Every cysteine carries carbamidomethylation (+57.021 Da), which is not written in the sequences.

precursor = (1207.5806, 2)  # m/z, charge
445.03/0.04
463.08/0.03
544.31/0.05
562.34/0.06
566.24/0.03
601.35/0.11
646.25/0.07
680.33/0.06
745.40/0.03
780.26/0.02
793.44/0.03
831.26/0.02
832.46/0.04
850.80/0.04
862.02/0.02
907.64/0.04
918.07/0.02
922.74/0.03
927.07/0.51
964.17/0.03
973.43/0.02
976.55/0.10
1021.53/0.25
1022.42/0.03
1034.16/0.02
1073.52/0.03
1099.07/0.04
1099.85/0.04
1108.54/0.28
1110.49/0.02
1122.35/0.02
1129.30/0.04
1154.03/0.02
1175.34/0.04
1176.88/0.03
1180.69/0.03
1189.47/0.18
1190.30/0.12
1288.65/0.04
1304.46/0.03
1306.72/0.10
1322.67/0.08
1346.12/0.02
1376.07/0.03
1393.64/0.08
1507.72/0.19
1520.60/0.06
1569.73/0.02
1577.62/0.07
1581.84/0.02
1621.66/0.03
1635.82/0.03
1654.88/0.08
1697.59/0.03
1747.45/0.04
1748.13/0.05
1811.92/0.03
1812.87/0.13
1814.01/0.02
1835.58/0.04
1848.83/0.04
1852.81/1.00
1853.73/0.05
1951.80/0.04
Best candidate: SEFVVPTFGQDVSPMINSTSSGK (confident, 99%)
Modified residues: none | Formula: C105H164N26O37S | Monoisotopic mass: 2413.1471 Da | Precursor error: -0.2 ppm | Explained intensity: 69% | Cleavages seen: 10 of 22 | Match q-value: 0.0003 | From protein: Ribonuclease MRP protein subunit SNM1 (SNM1, P40993) | Species: Saccharomyces cerevisiae | Measured neutral mass: 2413.147 Da | Residues the ladder does not order: S1-V4, P6-T7, G9-Q10, D11-V12, P14-M15, S18-K23
Peaks accounted for:
544.31  b5-H2O
562.34  b5
566.24  y6
680.33  y7
793.44  y8
927.07  y18(2+)
976.55  y19(2+)
1021.53  y10
1022.42  y10 13C
1108.54  y11
1189.47  b11-H2O
1190.30  b11-H2O 13C
1288.65  b12-H2O
1306.72  b12
1322.67  y13
1393.64  b13
1507.72  y15
1621.66  b15
1654.88  y16
1848.83  b17
1852.81  y18
1853.73  y18 13C

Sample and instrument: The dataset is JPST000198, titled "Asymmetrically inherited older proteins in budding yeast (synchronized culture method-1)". Taxon: Saccharomyces cerevisiae. Experimental condition: material: daughter cells; treatment: alpha-factor synchronization; time: one cell cycle after G1 release; fraction: fraction 3. Protein cleavage by trypsin. The mass spectrometer was LTQ Orbitrap. Fragment tolerance: 0.5 m/z.